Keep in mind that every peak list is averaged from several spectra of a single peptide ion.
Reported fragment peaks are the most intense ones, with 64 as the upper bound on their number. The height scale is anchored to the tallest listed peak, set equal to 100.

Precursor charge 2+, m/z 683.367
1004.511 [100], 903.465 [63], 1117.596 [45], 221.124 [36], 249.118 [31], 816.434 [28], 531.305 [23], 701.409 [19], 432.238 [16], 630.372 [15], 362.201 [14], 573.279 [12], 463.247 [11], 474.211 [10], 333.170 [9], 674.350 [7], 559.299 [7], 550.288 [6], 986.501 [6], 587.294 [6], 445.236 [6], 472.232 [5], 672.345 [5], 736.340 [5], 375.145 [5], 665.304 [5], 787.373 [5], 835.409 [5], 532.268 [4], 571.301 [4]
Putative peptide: TFITSDAVVVDAK - very strong, 99%
Modifications: none; Elemental formula: C61H100N14O21; Theoretical neutral mass: 1364.7187 Da; Bond coverage: 9 of 12
What each peak is: y3 at 333.170, y4 at 432.238, y5 at 531.305, y6 at 630.372, y7 at 701.409, y8 at 816.434, y9 at 903.465, y10 at 1004.511, y11 at 1117.596, y11 2+ at 559.299, b2 at 249.118, b3 at 362.201, b4 at 463.247, b6 at 665.304, b7 at 736.340, b8 at 835.409, y10-H2O at 986.501, b4-H2O at 445.236, b5-H2O at 532.268, a2 at 221.124, precursor-H2O 2+ at 674.350, internal TSDA at 375.145

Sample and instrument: Source organism: Zea mays. These are CID spectra.